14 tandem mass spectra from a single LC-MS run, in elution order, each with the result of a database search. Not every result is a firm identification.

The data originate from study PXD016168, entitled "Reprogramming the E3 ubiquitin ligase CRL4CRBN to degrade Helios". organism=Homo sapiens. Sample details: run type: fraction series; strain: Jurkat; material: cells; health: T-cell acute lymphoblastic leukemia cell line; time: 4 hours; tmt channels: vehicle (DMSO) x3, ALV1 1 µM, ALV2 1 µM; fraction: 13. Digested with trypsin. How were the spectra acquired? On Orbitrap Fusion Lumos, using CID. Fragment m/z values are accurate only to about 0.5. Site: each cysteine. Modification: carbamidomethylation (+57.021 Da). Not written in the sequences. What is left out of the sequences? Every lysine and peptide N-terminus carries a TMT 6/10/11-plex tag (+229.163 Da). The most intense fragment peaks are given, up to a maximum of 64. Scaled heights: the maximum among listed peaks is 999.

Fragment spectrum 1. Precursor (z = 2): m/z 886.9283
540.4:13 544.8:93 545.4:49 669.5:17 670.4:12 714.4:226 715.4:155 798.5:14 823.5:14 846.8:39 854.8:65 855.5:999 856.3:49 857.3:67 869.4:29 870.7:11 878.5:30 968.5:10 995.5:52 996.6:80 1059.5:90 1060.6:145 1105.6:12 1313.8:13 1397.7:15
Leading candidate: FYEQM(ox)N(deam)GPVAGASR - uncertain; else FYEQ(deam)M(ox)NGPVAGASR - outside chance
Peak identities for the leading candidate:
714.4	y8
540.4	b2
1059.5	b6

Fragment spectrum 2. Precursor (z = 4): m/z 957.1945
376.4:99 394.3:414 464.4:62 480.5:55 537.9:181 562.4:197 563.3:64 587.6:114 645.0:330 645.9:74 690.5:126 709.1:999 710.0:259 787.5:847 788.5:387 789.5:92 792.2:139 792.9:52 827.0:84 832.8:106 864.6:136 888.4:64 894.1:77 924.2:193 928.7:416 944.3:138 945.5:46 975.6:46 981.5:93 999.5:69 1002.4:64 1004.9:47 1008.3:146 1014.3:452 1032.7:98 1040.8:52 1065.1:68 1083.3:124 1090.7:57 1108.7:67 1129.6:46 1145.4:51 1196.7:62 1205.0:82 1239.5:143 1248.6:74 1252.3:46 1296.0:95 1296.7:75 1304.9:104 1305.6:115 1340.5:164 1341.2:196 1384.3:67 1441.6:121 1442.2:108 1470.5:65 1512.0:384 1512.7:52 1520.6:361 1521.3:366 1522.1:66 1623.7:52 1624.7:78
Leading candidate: REESPMDVDQPS(ph)PSAQDTQSIASDGTPQGEK - favoured; else REESPMDVDQPSPS(ph)AQDTQSIASDGTPQGEK - outside chance; else REESPMDVDQPSPSAQDTQS(ph)IASDGTPQGEK - outside chance
Protein match: E3 ubiquitin-protein ligase HUWE1 (HUWE1, Q7Z6Z7)
Residues: 3805-3835
Peak identities for the leading candidate:
376.4	y1
562.4	y3
690.5	y4
787.5	y5
394.3	y5^2
981.5	y17^2
480.5	b6^2
537.9	b7^2
587.6	b8^2
645.0	b9^2
709.1	b10^2
1032.7	b16^2
1304.9	b21^2
1340.5	b22^2
1441.6	b24^2
1520.6	b26^2
1129.6	y9-H2O
792.2	b12-H3PO4^2
1239.5	b20-H2O^2 or b20-NH3^2
563.3	y3 iso1
788.5	y5 iso1

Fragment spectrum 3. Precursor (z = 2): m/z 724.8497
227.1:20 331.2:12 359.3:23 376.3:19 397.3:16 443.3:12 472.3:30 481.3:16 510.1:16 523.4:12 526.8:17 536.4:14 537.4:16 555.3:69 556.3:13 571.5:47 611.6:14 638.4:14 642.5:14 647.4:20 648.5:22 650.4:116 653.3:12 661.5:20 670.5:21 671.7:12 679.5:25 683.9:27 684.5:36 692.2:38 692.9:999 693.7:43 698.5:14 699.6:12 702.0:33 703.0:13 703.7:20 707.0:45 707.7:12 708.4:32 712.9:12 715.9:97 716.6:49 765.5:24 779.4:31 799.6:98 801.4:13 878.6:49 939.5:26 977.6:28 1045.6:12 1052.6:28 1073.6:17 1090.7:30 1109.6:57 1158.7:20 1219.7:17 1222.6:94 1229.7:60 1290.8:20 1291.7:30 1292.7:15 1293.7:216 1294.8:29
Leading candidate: EM(ox)AAMCLGLAH - probable
PTMs: oxidation on M2
Protein match: Nucleolar protein 58 (NOP58, Q9Y2X3)
Residues: 134-144
Specificity: one end was not made by the enzyme
Peak identities:
227.1	y2
397.3	y4
670.5	y6
472.3	y9^2
1090.7	y10
359.3	b1
648.5	b4
779.4	b5
939.5	b6
1052.6	b7
1109.6	b8
1222.6	b9
1293.7	b10
715.9	prec-H2O^2
671.7	y6 iso1
1294.8	b10 iso1

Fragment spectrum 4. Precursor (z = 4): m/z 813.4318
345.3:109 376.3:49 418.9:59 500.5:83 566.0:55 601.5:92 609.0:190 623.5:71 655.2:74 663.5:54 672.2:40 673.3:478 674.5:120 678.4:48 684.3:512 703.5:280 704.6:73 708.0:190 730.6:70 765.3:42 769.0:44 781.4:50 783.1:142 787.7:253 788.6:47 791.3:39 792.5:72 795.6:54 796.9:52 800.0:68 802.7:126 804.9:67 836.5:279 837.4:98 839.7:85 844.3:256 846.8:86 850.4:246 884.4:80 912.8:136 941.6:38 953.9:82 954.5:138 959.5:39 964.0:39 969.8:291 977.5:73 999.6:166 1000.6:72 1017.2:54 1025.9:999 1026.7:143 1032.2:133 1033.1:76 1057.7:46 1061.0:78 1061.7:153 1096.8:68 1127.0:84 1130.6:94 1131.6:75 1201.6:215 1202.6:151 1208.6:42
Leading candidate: N(deam)GGTLYYMAPEHLNDVNAKPTEK - probable
PTMs: deamidation on N1
Protein match: Receptor-interacting serine/threonine-protein kinase 1 (RIPK1, Q13546)
Residues: 186-208
Peak identities:
376.3	y1
703.5	y4
623.5	y7^2
730.6	y9^2
787.7	y10^2
844.3	y11^2
912.8	y12^2
609.0	y12^3
1025.9	y14^2
684.3	y14^3
708.0	y15^3
1127.0	y16^2
969.8	y22^3
345.3	b1
836.5	b6
999.6	b7
500.5	b7^2
1130.6	b8
1201.6	b9
601.5	b9^2
783.1	b12^2
839.7	b13^2
850.4	b19^3
673.3	y8^2 or b5
704.6	y4 iso1
837.4	b6 iso1
1000.6	b7 iso1
1131.6	b8 iso1
1202.6	b9 iso1

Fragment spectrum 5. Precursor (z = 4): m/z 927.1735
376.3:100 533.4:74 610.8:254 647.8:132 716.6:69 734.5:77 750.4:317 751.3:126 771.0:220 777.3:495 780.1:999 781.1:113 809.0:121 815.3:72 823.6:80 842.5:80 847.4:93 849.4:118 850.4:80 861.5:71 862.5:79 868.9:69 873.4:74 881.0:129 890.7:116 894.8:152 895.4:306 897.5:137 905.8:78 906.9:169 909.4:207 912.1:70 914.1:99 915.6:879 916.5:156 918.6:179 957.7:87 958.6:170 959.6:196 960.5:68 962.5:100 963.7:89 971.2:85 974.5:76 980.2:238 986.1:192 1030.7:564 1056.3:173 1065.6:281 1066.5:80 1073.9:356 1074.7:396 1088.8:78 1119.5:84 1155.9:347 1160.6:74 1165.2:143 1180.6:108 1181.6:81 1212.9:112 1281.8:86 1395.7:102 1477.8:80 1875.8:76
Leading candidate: YLEDPAFDTNYSTEPCWQYSDHHENK selected as M+1 - probable
PTMs: only the fixed ones
Protein match: Mitogen-activated protein kinase 6 (MAPK6, Q16659)
Residues: 409-434
Peak identities:
376.3	y1
915.6	y12^2
980.2	y13^2
1030.7	y14^2
1073.9	y15^2
716.6	y15^3
1155.9	y16^2
771.0	y16^3
1212.9	y17^2
809.0	y17^3
842.5	y18^3
881.0	y19^3
986.1	y22^3
750.4	b4
847.4	b5
918.6	b6
1065.6	b7
533.4	b7^2
1180.6	b8
1281.8	b9
1395.7	b10
780.1	b11^2
823.6	b12^2
1875.8	b14
971.2	y13-H2O^2
751.3	b4 iso1
1066.5	b7 iso1
1181.6	b8 iso1

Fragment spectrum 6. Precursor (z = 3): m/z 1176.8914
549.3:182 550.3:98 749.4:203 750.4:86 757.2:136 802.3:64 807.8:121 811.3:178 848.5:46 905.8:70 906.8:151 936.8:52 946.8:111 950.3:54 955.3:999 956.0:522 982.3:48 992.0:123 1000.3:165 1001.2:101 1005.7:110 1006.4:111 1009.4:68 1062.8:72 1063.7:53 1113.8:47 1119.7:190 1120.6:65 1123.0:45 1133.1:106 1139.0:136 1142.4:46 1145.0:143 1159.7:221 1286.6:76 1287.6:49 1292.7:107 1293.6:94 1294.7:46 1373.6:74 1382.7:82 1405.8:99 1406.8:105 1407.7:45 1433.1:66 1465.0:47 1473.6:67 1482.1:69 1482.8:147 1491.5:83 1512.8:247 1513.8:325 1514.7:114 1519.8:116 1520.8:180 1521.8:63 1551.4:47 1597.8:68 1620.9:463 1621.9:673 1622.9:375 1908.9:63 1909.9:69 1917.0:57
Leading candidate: AEFPSSGSNSVLNTPPTTPES(ph)PSSVTVTEGSR - favoured
Peak identities:
549.3	y5
749.4	y7
1119.7	y11
1286.6	y12
1512.8	y14
757.2	y14^2
906.8	y17^2
1908.9	y18
955.3	y18^2
1005.7	y19^2
1062.8	y20^2
1292.7	b11
1405.8	b12
1519.8	b13
1620.9	b14
811.3	b14^2
1159.7	y22-H2O^2
1000.3	b18-H2O^2
750.4	y7 iso1
1120.6	y11 iso1
1287.6	y12 iso1
1293.6	b11 iso1
1406.8	b12 iso1
1909.9	y18 iso1

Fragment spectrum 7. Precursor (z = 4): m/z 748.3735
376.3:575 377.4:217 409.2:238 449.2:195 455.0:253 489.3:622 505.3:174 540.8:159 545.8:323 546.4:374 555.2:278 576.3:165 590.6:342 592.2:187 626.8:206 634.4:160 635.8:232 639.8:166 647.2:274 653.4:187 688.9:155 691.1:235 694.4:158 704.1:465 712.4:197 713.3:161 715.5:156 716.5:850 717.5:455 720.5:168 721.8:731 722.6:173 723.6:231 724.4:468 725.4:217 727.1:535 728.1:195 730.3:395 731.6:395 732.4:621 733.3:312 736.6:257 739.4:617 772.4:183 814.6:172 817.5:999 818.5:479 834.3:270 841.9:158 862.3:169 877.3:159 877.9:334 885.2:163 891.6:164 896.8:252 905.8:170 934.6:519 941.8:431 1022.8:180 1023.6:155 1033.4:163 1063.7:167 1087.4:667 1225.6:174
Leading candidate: NHNSLLSLPQEPYSFSEPAQQAM(ox)R selected as M+1 - uncertain; else N(deam)HNSLLSLPQEPYSFSEPAQQAM(ox)R - outside chance; else NHN(deam)SLLSLPQEPYSFSEPAQQAM(ox)R - outside chance
Peak identities for the leading candidate:
720.5	y6
817.5	y7
409.2	y7^2
1033.4	y9
634.4	y11^2
941.8	y16^2
455.0	b6^2
862.3	b13^2
905.8	b14^2
1022.8	b16^2
1087.4	b17^2
891.6	b6-NH3
818.5	y7 iso1

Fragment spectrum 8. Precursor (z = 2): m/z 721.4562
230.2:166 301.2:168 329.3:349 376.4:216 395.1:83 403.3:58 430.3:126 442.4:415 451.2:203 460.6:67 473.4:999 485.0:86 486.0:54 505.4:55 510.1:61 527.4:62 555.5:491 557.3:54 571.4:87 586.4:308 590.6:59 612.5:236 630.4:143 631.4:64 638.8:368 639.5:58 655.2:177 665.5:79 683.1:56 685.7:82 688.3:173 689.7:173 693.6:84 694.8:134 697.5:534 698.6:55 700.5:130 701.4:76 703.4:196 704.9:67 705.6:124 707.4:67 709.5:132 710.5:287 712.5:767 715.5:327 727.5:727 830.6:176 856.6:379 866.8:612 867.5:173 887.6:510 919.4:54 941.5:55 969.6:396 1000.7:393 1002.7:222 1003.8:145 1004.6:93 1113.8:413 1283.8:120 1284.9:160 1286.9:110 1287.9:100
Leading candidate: VILGN(deam)ELPK - secure
PTMs: deamidation on N5
Protein match: Proteasome subunit beta type-9 (PSMB9, P28065)
Residues: 207-215
Peak identities:
376.4	y1
473.4	y2
586.4	y3
715.5	y4
830.6	y5
887.6	y6
1000.7	y7
1113.8	y8
557.3	y8^2
329.3	b1
442.4	b2
555.5	b3
612.5	b4
727.5	b5
856.6	b6
969.6	b7
709.5	b5-H2O
710.5	b5-NH3
301.2	a1
527.4	a3
712.5	prec-H2O^2

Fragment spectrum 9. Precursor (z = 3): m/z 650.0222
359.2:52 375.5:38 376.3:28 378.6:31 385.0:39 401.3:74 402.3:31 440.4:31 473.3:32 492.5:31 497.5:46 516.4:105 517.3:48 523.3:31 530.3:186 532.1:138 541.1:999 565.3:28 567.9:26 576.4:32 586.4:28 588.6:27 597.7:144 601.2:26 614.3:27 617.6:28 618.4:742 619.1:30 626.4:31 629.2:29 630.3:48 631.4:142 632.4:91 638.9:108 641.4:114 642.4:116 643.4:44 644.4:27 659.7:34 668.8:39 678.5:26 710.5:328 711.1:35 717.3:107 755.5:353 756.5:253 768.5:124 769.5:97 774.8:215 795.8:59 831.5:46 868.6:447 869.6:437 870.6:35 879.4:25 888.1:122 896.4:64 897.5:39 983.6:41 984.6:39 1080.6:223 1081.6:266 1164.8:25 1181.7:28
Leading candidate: EPWLLPSQHN(deam)DIIR - probable
PTMs: deamidation on N10
Protein match: Neutral alpha-glucosidase AB (GANAB, Q14697)
Residues: 685-698
Peak identities:
401.3	y3
516.4	y4
631.4	y5
768.5	y6
896.4	y7
983.6	y8
1080.6	y9
541.1	y9^2
597.7	y10^2
359.2	b1
642.4	b3
755.5	b4
868.6	b5
717.3	b10^2
774.8	b11^2
517.3	y4 iso1
643.4	b3 iso1
897.5	y7 iso1

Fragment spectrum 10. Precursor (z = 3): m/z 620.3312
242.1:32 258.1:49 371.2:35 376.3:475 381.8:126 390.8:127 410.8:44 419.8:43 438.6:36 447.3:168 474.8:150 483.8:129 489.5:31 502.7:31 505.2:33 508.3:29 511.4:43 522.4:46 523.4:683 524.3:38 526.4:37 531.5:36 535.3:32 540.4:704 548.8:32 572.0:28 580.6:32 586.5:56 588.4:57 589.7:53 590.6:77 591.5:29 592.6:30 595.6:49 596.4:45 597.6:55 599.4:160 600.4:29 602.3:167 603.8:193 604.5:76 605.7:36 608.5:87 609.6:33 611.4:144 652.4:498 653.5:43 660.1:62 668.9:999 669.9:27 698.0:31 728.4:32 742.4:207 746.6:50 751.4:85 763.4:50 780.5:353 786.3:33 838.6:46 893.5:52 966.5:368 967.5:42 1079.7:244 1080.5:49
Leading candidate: MFDQSQIQEFK - secure
PTMs: only the fixed ones
Specificity: one end was not made by the enzyme
Peak identities:
376.3	y1
523.4	y2
652.4	y3
780.5	y4
390.8	y4^2
893.5	y5
447.3	y5^2
511.4	y6^2
508.3	b2
751.4	b4
838.6	b5
419.8	b5^2
966.5	b6
483.8	b6^2
1079.7	b7
540.4	b7^2
668.9	b9^2
742.4	b10^2
763.4	y4-NH3
474.8	b6-H2O^2
524.3	y2 iso1
653.5	y3 iso1
967.5	b6 iso1
1080.5	b7 iso1

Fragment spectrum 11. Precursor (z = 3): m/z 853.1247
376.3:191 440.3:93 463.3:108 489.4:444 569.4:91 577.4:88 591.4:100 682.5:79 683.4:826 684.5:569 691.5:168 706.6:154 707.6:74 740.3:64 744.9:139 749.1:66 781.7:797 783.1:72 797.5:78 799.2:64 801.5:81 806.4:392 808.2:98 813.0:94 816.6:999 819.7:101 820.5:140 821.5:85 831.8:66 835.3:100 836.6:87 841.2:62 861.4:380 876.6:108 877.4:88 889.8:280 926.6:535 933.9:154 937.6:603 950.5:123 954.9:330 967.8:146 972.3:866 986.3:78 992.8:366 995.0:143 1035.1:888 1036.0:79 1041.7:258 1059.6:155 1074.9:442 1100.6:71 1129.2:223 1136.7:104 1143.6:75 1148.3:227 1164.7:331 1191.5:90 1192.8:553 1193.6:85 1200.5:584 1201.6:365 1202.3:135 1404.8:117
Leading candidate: PLEDIEARPDMQLESDLK - secure
PTMs: only the fixed ones
Protein match: Supervillin (SVIL, O95425)
Residues: 1249-1266
Peak identities:
376.3	y1
489.4	y2
691.5	y4
820.5	y5
1192.8	y8
1404.8	y10
816.6	y12^2
937.6	y14^2
995.0	y15^2
1059.6	y16^2
440.3	b2
569.4	b3
797.5	b5
926.6	b6
577.4	b8^2
683.4	b10^2
749.1	b11^2
813.0	b12^2
1035.1	b16^2
986.3	y15-H2O^2
1136.7	b8-NH3
821.5	y5 iso1
1193.6	y8 iso1

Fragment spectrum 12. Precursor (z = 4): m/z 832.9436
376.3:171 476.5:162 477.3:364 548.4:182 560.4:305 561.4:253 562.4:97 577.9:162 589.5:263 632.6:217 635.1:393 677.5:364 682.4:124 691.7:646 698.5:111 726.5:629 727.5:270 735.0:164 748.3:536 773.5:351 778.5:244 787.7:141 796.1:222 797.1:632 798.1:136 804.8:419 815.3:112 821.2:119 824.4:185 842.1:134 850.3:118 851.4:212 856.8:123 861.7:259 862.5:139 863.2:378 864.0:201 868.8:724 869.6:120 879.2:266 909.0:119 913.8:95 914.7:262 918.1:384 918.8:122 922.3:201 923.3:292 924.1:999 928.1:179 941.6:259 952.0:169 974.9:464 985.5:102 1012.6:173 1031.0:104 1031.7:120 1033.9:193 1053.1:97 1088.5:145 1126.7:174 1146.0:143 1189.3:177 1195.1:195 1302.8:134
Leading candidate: FVIHPESN(deam)NLIIIETDHNAYTEATK - uncertain; else FVIHPESNN(deam)LIIIETDHNAYTEATK - outside chance
Protein match: Splicing factor 3B subunit 3 (SF3B3, Q15393)
Residues: 788-812
Peak identities for the leading candidate:
376.3	y1
477.3	y2
548.4	y3
677.5	y4
778.5	y5
941.6	y6
1012.6	y7
1126.7	y8
632.6	y9^2
918.1	y14^2
974.9	y15^2
1189.3	y19^2
868.8	y21^3
589.5	b3
726.5	b4
577.9	b8^2
635.1	b9^2
691.7	b10^2
748.3	b11^2
1033.9	b16^2
773.5	b18^3
797.1	b19^3
698.5	a4
804.8	b12^2 or y12^2
727.5	b4 iso1

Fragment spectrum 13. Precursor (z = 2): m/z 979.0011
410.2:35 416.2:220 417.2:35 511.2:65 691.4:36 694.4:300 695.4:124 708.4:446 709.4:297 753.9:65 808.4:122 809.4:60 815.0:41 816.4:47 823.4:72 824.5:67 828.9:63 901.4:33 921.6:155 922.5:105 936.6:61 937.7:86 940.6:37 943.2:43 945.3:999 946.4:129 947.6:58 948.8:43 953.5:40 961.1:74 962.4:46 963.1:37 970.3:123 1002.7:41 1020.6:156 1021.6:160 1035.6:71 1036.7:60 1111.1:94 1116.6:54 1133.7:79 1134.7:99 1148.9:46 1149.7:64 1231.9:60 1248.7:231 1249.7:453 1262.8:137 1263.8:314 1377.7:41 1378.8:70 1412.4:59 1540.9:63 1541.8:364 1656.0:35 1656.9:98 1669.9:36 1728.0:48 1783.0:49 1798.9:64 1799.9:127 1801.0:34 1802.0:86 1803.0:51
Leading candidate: ADYDNLVLDYEQLR selected as M+1 - favoured; else ADYDNLVLDYEQ(deam)LR - outside chance
Protein match: Centromere-associated protein E (CENPE, Q02224)
Residues: 505-518
Peak identities for the leading candidate:
708.4	y5
823.4	y6
936.6	y7
1035.6	y8
1262.8	y10
1377.7	y11
694.4	b4
808.4	b5
921.6	b6
1020.6	b7
1133.7	b8
1248.7	b9
691.4	y5-NH3
1002.7	b7-H2O
1116.6	b8-NH3
416.2	y3 or b2
970.3	prec-NH3^2
695.4	b4 iso1
809.4	b5 iso1
922.5	b6 iso1
1036.7	y8 iso1

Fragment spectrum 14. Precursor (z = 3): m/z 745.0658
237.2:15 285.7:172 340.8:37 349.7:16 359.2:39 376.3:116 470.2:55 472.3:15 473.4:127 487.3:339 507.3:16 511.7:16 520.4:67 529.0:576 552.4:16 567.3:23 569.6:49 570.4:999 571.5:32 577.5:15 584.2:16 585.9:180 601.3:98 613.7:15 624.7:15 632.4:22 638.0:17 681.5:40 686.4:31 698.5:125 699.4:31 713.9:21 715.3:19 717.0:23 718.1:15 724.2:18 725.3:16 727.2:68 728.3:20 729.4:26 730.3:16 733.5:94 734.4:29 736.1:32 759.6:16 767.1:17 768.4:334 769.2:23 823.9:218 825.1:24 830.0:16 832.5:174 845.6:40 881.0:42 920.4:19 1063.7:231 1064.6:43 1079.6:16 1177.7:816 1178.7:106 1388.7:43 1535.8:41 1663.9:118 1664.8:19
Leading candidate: unidentified